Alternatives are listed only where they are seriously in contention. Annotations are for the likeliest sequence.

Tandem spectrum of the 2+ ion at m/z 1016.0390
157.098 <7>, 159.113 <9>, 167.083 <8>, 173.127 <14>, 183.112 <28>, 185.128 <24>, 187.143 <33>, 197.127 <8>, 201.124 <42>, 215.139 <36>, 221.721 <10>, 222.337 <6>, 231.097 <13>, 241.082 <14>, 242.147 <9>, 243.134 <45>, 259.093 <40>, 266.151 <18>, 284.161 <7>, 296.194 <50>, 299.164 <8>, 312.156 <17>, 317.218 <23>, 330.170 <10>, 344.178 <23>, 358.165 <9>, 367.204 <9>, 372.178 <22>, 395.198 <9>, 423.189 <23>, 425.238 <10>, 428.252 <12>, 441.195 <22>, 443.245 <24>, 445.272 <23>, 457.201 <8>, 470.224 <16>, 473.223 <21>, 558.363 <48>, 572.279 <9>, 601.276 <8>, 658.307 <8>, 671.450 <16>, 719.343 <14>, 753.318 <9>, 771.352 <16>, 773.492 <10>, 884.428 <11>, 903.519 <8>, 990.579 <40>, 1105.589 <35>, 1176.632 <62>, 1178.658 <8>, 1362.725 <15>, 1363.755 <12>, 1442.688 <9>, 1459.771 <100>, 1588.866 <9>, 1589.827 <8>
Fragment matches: 317.218: y3 +GLK, 445.272: y4 +Q, 558.363: y5 +L, 671.450: y6 +I, 903.519: y8 +MT, 990.579: y9 +S, 1105.589: y10 +D, 1176.632: y11 +A, 1362.725: y13 +SV, 1459.771: y14 +P, 201.124: b2 +VT, 443.245: b4 +IE, 428.252: y4-17, 183.112: b2-18, 296.194: b3-18, 425.238: b4-18, 173.127: a2, 187.143: internal TI-28, 197.127: internal TI-18, 215.139: internal TI, 231.097: internal EE-28, 241.082: internal EE-18, 243.134: internal IE, 259.093: internal EE, 266.151: internal PSV-18, 284.161: internal PSV, 344.178: internal TIE, 372.178: internal IEE, 470.224: internal PSVAD, 473.223: internal TIEE
Best candidate: VTIEEPSVADSMTILQGLK (very strong, 99%)
Modified residues: none
Formula: C88H151N21O31S
Share of listed intensity explained: 73%
Cleavages seen: 12 of 18
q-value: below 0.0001
Protein match: ATP-dependent Clp protease, ATP-binding subunit (SP_2194, A0A0H2USJ7)

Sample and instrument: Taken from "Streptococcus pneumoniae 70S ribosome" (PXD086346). The sample was taken from Streptococcus pneumoniae TIGR4. Recorded for this sample: strain: TIGR4; material: purified 70S ribosome; extract: in-gel trypsin digest, three gel slices. Digest: trypsin. Tandem mass spectra were obtained on Q Exactive HF.